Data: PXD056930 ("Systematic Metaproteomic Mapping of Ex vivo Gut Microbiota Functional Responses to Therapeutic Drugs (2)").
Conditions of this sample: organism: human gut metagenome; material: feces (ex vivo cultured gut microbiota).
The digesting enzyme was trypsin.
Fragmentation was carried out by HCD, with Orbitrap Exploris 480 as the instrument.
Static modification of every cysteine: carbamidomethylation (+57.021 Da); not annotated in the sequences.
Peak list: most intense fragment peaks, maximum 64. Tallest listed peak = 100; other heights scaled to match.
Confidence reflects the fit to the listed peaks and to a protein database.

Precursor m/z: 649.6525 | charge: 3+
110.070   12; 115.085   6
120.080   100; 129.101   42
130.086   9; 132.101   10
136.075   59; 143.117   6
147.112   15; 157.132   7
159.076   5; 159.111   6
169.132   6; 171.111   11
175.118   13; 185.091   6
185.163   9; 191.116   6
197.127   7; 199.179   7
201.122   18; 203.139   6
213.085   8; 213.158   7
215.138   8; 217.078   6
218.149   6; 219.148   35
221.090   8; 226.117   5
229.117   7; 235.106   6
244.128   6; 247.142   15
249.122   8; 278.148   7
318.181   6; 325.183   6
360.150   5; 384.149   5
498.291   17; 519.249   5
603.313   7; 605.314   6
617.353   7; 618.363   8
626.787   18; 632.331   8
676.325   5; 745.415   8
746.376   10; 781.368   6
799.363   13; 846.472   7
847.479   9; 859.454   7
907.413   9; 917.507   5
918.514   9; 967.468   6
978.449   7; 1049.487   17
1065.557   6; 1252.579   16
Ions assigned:
y1 +R 175.118
y11 1252.579
y11^2 626.787
y12^2 +V 676.325
b2 +YG 221.090
b3 +Y 384.149
Imm-F 120.080
Imm-Y 136.075
Candidate: YGYVIVPTSFEKDESGR
Estimated confidence: 0.90
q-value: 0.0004
Precursor neutral mass: 1945.936 Da